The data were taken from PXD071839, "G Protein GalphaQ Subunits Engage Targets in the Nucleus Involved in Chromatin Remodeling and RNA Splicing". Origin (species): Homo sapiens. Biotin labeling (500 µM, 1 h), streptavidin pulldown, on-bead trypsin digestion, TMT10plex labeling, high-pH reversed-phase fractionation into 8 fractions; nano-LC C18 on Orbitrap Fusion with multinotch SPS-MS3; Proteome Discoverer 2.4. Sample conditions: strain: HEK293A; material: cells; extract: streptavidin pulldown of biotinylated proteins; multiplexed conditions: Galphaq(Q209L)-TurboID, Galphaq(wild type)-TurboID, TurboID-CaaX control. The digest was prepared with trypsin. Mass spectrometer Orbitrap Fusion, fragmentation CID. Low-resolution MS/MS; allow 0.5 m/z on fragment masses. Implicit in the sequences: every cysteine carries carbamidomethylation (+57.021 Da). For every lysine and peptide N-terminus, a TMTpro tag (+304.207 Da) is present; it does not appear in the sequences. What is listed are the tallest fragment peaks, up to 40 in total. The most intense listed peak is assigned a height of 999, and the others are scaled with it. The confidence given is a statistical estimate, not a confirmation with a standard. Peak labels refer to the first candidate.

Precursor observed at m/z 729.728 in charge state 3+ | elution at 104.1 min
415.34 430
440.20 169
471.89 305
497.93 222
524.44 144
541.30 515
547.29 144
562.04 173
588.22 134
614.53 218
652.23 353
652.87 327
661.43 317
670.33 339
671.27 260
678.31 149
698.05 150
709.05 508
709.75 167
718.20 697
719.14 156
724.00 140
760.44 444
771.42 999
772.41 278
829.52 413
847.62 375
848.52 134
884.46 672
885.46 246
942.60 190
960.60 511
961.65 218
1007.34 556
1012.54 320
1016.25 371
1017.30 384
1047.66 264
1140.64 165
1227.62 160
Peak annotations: 440.20 is y3+, 497.93 is y8-H2O++, 524.44 is b7++, 541.30 is y4+, 547.29 is b2+, 562.04 is y9-H2O++, 588.22 is b8++, 614.53 is y10++, 652.23 is b9++, 661.43 is b3+, 670.33 is y5+, 709.05 is b10++, 724.00 is precursor-H2O+++, 760.44 is b4+, 771.42 is y6+, 772.41 is y6+ isotope, 829.52 is b5-H2O+, 847.62 is b5+, 848.52 is b5+ isotope, 884.46 is y7+, 942.60 is b6-H2O+, 960.60 is b6+, 961.65 is b6+ isotope, 1007.34 is b15++, 1012.54 is y8+, 1047.66 is b7+, 1140.64 is y9+, 1227.62 is y10+
Call: LENVSLSQQLTETQHR
Match probability: 99%
Modified residues: only the fixed ones | Elemental formula: C86[13C]7H156N26[15N]2O32 | Calculated mass: 2186.1616 Da | Matched intensity: 71% | Backbone bonds with an ion: 13 of 15 | Protein match: Golgin subfamily A member 3 (GOLGA3, Q08378) | Position in protein: 615-630 | Measured neutral mass: 2186.162 Da